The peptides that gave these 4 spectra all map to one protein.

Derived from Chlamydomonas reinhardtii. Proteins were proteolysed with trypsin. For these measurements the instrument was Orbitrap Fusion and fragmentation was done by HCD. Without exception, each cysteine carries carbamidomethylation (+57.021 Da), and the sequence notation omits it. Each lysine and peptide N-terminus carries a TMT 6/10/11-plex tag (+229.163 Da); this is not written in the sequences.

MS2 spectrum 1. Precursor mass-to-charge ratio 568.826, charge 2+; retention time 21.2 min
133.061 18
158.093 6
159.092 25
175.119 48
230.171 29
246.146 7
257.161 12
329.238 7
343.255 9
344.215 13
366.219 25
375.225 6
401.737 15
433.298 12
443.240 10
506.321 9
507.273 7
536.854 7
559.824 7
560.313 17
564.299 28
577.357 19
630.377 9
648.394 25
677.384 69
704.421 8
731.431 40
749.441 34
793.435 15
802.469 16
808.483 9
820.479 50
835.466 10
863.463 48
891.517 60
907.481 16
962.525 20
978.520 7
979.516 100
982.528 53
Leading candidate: NYGIWVR
How sure: secure
Assignments:
133.061 18 ?
158.093 6 y1-NH3
159.092 25 immonium W
175.119 48 y1
230.171 29 cleaved tag
246.146 7 ?
257.161 12 y2-NH3
329.238 7 ?
343.255 9 ?
344.215 13 b1
366.219 25 ?
375.225 6 ?
401.737 15 ?
433.298 12 ?
443.240 10 y3-NH3
506.321 9 ?
507.273 7 b2
536.854 7 ?
559.824 7 precursor-H2O^2+
560.313 17 precursor-NH3^2+
564.299 28 b3
577.357 19 ?
630.377 9 y5
648.394 25 ?
677.384 69 b4
704.421 8 ?
731.431 40 ?
749.441 34 ?
793.435 15 y6
802.469 16 ?
808.483 9 ?
820.479 50 ?
835.466 10 a5
863.463 48 b5
891.517 60 ?
907.481 16 ?
962.525 20 b6
978.520 7 ?
979.516 100 ?
982.528 53 ?

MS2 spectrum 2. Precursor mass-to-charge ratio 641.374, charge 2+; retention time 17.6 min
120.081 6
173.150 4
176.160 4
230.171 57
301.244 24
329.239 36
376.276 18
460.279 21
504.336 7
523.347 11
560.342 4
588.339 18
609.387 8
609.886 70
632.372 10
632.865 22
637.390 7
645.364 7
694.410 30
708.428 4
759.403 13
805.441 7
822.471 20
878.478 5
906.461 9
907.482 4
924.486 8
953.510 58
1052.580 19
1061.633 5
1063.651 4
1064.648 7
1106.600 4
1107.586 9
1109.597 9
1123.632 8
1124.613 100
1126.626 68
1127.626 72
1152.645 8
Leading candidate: VMQGNFK
How sure: secure
Assignments:
120.081 6 immonium F
173.150 4 ?
176.160 4 ?
230.171 57 cleaved tag
301.244 24 a1
329.239 36 b1
376.276 18 y1
460.279 21 b2
504.336 7 ?
523.347 11 y2
560.342 4 a3
588.339 18 b3
609.387 8 ?
609.886 70 ?
632.372 10 precursor-H2O^2+
632.865 22 precursor-NH3^2+
637.390 7 y3
645.364 7 b4
694.410 30 y4
708.428 4 ?
759.403 13 b5
805.441 7 y5-NH3
822.471 20 y5
878.478 5 ?
906.461 9 ?
907.482 4 ?
924.486 8 ?
953.510 58 y6
1052.580 19 ?
1061.633 5 ?
1063.651 4 ?
1064.648 7 ?
1106.600 4 ?
1107.586 9 ?
1109.597 9 ?
1123.632 8 ?
1124.613 100 ?
1126.626 68 ?
1127.626 72 ?
1152.645 8 ?

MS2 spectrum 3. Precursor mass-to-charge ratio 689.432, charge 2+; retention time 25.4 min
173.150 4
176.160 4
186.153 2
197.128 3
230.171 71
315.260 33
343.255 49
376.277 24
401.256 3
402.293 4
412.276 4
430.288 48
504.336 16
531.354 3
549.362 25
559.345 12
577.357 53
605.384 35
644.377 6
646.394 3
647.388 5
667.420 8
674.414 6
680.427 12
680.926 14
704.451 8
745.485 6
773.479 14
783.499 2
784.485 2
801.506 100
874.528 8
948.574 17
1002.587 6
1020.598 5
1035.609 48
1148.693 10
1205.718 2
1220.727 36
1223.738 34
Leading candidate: ISFPVTQK
How sure: secure
Assignments:
173.150 4 ?
176.160 4 ?
186.153 2 ?
197.128 3 int(PV)
230.171 71 cleaved tag
315.260 33 a1
343.255 49 b1
376.277 24 y1
401.256 3 y5^2+
402.293 4 a2
412.276 4 b2-H2O
430.288 48 b2
504.336 16 y2
531.354 3 ?
549.362 25 a3
559.345 12 b3-H2O
577.357 53 b3
605.384 35 y3
644.377 6 ?
646.394 3 ?
647.388 5 ?
667.420 8 ?
674.414 6 b4
680.427 12 precursor-H2O^2+
680.926 14 precursor-H2O^2+ M+1
704.451 8 y4
745.485 6 a5
773.479 14 b5
783.499 2 y5-H2O
784.485 2 y5-NH3
801.506 100 y5
874.528 8 b6
948.574 17 y6
1002.587 6 b7
1020.598 5 ?
1035.609 48 y7
1148.693 10 ?
1205.718 2 ?
1220.727 36 ?
1223.738 34 ?

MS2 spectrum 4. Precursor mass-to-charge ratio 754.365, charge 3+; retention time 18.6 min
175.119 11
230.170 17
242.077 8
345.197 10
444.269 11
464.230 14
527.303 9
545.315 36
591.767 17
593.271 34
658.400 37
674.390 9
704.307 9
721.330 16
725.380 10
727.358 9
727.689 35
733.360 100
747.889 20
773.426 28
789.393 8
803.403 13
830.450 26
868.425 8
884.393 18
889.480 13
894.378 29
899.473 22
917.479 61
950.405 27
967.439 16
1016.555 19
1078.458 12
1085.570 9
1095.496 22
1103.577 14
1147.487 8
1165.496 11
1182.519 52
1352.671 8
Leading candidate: DVTLNGSVSQM[Oxidation]YQEMASR
How sure: secure
Assignments:
175.119 11 y1
230.170 17 cleaved tag
242.077 8 ?
345.197 10 b1
444.269 11 b2
464.230 14 y4
527.303 9 b3-H2O
545.315 36 b3
591.767 17 ?
593.271 34 y5
658.400 37 b4
674.390 9 ?
704.307 9 y6-NH3
721.330 16 y6
725.380 10 ?
727.358 9 ?
727.689 35 ?
733.360 100 ?
747.889 20 ?
773.426 28 ?
789.393 8 ?
803.403 13 ?
830.450 26 ?
868.425 8 ?
884.393 18 y7
889.480 13 ?
894.378 29 ?
899.473 22 b7-NH3
917.479 61 ?
950.405 27 ?
967.439 16 ?
1016.555 19 ?
1078.458 12 ?
1085.570 9 b9-NH3
1095.496 22 y9-CH4SO
1103.577 14 ?
1147.487 8 ?
1165.496 11 ?
1182.519 52 y10-CH4SO
1352.671 8 ?

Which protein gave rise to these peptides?
60S ribosomal protein L18a (CHLRE_01g047750v5, A8HN50).

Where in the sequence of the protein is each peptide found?
VMQGNFK (2-8), NYGIWVR (79-85), DVTLNGSVSQMYQEMASR (101-118), ISFPVTQK (152-159).

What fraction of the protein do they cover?
Coverage 22% (40/182 residues).